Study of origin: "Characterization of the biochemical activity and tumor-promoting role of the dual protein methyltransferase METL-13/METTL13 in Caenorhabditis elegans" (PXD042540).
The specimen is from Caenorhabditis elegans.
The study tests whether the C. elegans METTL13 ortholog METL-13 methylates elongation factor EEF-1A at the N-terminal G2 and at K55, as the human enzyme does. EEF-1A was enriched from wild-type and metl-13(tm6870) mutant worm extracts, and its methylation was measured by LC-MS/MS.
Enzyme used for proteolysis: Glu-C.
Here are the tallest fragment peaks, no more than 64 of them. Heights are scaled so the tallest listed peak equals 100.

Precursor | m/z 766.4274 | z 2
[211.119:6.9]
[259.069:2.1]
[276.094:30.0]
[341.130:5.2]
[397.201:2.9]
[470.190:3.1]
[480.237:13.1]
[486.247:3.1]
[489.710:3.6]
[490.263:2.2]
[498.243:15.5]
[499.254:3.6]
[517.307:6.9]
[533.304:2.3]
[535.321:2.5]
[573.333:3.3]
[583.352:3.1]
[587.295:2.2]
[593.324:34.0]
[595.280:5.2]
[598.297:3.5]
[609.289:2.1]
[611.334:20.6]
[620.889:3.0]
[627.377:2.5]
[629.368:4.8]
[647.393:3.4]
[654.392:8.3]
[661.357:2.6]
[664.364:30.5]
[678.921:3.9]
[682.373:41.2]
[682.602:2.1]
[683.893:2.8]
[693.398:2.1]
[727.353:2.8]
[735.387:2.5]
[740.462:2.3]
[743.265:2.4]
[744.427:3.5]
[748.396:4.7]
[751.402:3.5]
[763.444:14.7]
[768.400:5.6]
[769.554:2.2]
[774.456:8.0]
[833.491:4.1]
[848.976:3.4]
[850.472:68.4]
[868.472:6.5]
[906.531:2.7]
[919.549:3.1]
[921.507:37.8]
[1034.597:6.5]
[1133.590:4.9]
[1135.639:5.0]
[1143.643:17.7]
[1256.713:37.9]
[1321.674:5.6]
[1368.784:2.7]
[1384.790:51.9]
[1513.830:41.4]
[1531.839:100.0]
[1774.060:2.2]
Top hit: (+26)-LAADTLASVKFIQE
Probability correct: 0.80
Peak identities:
- 397.201: b(4)+
- 480.237: b(5)-H2O+
- 593.324: b(6)-H2O+
- 611.334: b(6)+
- 661.357: y(12)++
- 664.364: y(5)+
- 682.373: b(7)+
- 683.893: b(13)-H2O++
- 751.402: b(8)-H2O+
- 763.444: y(6)+
- 850.472: y(7)+
- 868.472: b(9)+
- 921.507: y(8)+
- 1034.597: y(9)+
- 1135.639: y(10)+
- 1143.643: b(11)+
- 1256.713: b(12)+
- 1321.674: y(12)+
- 1384.790: b(13)+
- 1531.839: p+